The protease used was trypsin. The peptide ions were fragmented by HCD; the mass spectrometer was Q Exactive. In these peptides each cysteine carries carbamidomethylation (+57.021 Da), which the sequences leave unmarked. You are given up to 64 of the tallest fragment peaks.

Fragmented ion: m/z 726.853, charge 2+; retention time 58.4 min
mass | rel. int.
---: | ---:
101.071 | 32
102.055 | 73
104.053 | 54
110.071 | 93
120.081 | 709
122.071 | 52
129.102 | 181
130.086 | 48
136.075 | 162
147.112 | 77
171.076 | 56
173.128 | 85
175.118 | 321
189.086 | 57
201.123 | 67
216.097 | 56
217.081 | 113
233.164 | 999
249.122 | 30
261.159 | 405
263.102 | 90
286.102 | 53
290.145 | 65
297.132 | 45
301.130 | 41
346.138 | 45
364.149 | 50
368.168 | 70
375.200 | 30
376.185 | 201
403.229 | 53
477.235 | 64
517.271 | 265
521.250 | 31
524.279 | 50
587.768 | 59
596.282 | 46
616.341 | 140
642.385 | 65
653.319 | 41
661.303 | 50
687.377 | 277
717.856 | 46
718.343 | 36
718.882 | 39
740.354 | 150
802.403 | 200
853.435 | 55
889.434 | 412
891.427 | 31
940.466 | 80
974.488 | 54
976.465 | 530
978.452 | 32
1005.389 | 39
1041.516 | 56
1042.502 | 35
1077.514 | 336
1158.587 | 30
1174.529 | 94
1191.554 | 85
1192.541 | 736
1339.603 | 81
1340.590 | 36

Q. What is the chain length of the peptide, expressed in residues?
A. Residue count: 13.

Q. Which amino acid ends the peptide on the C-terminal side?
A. Arginine [R].

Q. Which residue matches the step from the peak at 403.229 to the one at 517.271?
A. Observed 114.042, residue mass 114.043, matched to asparagine (N).

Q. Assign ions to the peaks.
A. y1 at 175.118, y2 at 290.145, y3 at 403.229, y4 at 517.271, y5 at 616.341, y6 at 687.377, y7 at 802.403, y8 at 889.434, y9 at 976.465, y10 at 1077.514, y11 at 1192.541, y12 at 1339.603, b2 at 261.159, b3 at 376.185, b4 at 477.235, y11-18 at 1174.529, y11-18^2+ at 587.768, y12-18^2+ at 661.303, a2 at 233.164, precursor-17^2+ at 718.343, int TS-18 at 171.076, int TS at 189.086, int N(+0.98)T at 217.081, int FN(+0.98) at 263.102, int FN(+0.98)T-18 at 346.138, int FN(+0.98)T at 364.149, immonium F at 120.081

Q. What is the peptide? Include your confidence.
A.
1. LFN(+0.98)TSSDAVNLDR: 99%

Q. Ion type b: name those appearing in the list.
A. b2, b3 and b4.

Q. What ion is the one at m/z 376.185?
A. That's b3 at m/z 376.185, in other words the first 3 residues (LFN), charge 1+.